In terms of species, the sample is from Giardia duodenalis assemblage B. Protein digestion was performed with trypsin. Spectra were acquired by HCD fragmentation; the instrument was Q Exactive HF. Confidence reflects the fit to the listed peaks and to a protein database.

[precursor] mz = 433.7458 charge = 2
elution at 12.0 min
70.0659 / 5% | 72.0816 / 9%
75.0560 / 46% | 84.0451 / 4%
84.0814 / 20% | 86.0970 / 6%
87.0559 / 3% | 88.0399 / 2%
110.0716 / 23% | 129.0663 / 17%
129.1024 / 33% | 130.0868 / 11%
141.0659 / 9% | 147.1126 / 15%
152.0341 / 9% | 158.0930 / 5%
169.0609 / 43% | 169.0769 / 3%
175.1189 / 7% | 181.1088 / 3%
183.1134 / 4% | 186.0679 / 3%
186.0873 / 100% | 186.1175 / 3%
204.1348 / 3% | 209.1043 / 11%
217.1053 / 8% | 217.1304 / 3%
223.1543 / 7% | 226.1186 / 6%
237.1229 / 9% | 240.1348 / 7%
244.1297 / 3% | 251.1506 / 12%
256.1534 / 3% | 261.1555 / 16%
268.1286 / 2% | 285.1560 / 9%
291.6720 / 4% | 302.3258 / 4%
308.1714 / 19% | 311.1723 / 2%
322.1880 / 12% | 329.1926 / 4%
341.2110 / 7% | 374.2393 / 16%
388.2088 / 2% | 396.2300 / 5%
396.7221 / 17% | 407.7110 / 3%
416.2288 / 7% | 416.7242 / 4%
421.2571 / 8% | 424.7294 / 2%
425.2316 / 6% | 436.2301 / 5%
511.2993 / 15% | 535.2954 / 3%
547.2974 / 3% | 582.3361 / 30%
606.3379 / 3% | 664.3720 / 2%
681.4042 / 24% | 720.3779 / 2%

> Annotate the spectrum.
147.1126 -> y1 +K; 261.1555 -> y2 +N; 374.2393 -> y3 +L; 511.2993 -> y4 +H; 256.1534 -> y4++; 582.3361 -> y5 +A; 291.6720 -> y5++; 681.4042 -> y6 +V; 186.0873 -> b2 +GQ; 285.1560 -> b3 +V; 606.3379 -> b6 +AHL; 720.3779 -> b7 +N; 129.1024 -> y1-H2O; 130.0868 -> y1-NH3; 244.1297 -> y2-NH3; 664.3720 -> y6-NH3; 396.7221 -> y7-NH3++; 169.0609 -> b2-NH3; 268.1286 -> b3-NH3; 158.0930 -> a2; 425.2316 -> parent-NH3++; 181.1088 -> internal AH-CO; 209.1043 -> internal AH; 223.1543 -> internal HL-CO; 251.1506 -> internal HL; 308.1714 -> internal VAH; 322.1880 -> internal AHL; 421.2571 -> internal VAHL; 436.2301 -> internal QVAH; 72.0816 -> imm V; 84.0451 -> imm Q-NH3; 84.0814 -> imm K-NH3; 86.0970 -> imm L/I; 87.0559 -> imm N; 110.0716 -> imm H

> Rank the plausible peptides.
GQVAHLNK
Reliability: 0.99

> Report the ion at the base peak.
m/z 186.0873 is b2: the first 2 residues (GQ), charge 1+.

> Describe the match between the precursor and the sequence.
The theoretical m/z is 433.7458, which gives an error of +0.1 ppm.

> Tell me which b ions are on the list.
b2, b3, b6 and b7.

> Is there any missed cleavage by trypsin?
None were missed.